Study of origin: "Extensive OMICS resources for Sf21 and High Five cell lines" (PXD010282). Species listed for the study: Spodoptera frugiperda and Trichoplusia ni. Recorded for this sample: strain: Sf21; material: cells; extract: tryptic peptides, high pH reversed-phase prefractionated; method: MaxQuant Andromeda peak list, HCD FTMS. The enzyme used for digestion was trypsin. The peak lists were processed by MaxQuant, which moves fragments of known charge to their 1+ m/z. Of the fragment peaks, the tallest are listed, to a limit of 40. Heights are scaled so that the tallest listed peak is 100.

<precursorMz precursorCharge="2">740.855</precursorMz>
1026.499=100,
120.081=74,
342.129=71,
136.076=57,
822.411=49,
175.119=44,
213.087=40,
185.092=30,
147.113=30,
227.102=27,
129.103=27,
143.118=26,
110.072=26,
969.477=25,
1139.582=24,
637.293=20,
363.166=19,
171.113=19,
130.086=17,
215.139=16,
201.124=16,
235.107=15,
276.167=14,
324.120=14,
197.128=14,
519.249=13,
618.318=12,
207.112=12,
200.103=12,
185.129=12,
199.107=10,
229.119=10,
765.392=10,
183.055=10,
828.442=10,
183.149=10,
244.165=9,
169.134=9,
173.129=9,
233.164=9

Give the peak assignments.
  175.119 y1 +R
  519.249 y5
  618.318 y6 +V
  765.392 y7 +F
  822.411 y8 +G
  969.477 y9 +F
  1026.499 y10 +G
  1139.582 y11 +L
  213.087 b2 +DP
  342.129 b3 +E
  324.120 b3-H2O
  185.092 a2
  143.118 internal LG-CO
  171.113 internal LG
  199.107 internal PE-CO
  227.102 internal PE
  120.081 Imm-F

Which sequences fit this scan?
DPELGFGFVAGSER 99%